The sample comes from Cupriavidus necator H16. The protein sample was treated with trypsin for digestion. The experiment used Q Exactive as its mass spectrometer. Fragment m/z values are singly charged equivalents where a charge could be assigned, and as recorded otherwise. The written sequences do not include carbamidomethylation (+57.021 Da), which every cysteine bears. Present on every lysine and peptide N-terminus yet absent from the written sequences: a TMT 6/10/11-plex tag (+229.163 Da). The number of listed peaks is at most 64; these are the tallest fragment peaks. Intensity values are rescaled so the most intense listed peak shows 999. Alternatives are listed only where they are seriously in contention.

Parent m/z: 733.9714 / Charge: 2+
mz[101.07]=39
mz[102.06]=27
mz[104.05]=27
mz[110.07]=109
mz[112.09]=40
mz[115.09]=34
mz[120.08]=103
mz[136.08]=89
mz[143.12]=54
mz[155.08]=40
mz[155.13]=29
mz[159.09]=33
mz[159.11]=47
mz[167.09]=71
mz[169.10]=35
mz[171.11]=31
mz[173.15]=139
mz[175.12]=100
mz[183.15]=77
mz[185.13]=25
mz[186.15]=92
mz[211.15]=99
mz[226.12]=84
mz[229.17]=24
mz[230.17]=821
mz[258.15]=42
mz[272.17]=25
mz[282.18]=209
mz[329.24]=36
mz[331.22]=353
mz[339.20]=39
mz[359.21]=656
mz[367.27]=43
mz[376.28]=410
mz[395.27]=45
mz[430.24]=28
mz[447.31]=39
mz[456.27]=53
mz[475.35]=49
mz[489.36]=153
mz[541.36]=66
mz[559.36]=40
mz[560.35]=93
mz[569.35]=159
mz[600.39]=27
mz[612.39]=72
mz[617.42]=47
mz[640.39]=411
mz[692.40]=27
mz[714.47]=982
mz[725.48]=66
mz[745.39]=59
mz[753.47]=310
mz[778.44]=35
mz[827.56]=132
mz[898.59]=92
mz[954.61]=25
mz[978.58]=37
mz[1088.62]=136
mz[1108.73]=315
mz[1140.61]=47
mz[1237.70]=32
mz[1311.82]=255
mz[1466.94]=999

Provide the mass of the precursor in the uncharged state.
Result 1465.928 Da; calc: (m/z − 1.00728) × 2.

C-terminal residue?
Lysine, written K.

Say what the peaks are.
y1 +K: 376.28
y2 +L: 489.36
y3 +Q: 617.42
y4 +P: 714.47
y5 +L: 827.56
y6 +A: 898.59
y8 +PL: 1108.73
b1 +E: 359.21
b2 +P: 456.27
b3 +L: 569.35
b4 +A: 640.39
b5 +L: 753.47
b7 +PQ: 978.58
y3-NH3: 600.39
a1: 331.22
a3: 541.36
a4: 612.39
a5: 725.48
parent: 1466.94
int. PL-CO: 183.15
int. LA: 185.13
int. PL: 211.15
int. PQ: 226.12
int. PLA: 282.18
int. LPQ: 339.20
int. PLAL: 395.27
imm Q: 101.07
imm E: 102.06
intact tag: 230.17

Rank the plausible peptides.
EPLALPQLK, almost certain, 99%